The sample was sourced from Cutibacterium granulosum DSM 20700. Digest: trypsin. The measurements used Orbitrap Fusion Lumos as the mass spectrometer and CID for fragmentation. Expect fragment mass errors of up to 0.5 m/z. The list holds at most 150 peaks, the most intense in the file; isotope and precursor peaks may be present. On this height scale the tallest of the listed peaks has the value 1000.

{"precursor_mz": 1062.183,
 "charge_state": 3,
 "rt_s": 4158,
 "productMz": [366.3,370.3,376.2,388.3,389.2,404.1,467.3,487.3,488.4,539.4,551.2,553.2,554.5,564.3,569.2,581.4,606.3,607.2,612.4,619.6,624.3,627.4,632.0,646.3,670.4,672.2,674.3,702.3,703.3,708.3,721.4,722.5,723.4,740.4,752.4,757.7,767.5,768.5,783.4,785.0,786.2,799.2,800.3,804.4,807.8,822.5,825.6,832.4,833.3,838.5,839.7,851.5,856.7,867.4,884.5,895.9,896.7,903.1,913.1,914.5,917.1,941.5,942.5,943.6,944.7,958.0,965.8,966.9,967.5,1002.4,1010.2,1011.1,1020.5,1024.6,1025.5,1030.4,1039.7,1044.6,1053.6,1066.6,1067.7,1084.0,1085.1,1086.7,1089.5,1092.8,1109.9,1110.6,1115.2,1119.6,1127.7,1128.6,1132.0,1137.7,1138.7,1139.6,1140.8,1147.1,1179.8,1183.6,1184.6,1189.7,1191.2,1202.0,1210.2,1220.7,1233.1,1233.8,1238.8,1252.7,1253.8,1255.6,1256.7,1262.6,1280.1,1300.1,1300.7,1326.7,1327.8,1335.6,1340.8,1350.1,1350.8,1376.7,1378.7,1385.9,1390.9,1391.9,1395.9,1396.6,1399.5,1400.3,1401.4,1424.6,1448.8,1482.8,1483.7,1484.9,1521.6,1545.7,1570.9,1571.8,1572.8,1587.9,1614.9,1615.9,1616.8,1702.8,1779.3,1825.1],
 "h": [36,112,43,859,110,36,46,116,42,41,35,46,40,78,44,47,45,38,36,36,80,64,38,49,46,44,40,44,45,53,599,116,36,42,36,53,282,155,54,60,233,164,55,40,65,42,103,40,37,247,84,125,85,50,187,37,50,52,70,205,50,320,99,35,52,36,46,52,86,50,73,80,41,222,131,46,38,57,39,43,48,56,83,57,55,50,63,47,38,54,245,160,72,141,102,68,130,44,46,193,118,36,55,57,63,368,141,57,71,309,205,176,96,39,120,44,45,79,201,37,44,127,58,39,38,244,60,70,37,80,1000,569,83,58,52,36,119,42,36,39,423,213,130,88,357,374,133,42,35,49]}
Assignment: RVPEVADAWLDSGSMPFAQWGYPHVPGSK
How sure: 0.99
Runners-up: -
Mods: none | Molecular formula: C146H210N38O41S | Bonds covered: 17 of 28 | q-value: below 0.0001 | Protein: Isoleucine--tRNA ligase (ileS, A0A9X5LTS6) | Position in protein: 553-581 | Organism: Cutibacterium granulosum
Identified fragments: y4-H2O at 370.3 | y4 at 388.3 | y4 isotope at 389.2 | y5 at 487.3 | y5 isotope at 488.4 | b5 at 581.4 | y7 at 721.4 | y7 isotope at 722.5 | b7 at 767.5 | b7 isotope at 768.5 | y14++ at 786.2 | b8 at 838.5 | b8 isotope at 839.7 | y15++ at 851.5 | b16++ at 856.7 | y8 at 884.5 | y17-H2O++ at 914.5 | y9 at 941.5 | y9 isotope at 942.5 | b9 or y19++ at 1024.6 | y10-NH3 at 1110.6 | y10 at 1127.7 | y10 isotope at 1128.6 | b10 at 1137.7 | b10 isotope at 1138.7 | b22++ at 1233.1 | b11 at 1252.7 | b11 isotope at 1253.8 | y11 at 1255.6 | y11 isotope at 1256.7 | y12 at 1326.7 | b24++ at 1350.1 | b13-H2O at 1378.7 | b13 at 1396.6 | b25++ at 1399.5 | b14 at 1483.7 | y14 at 1570.9 | y14 isotope at 1571.8 | b15 at 1614.9 | b15 isotope at 1615.9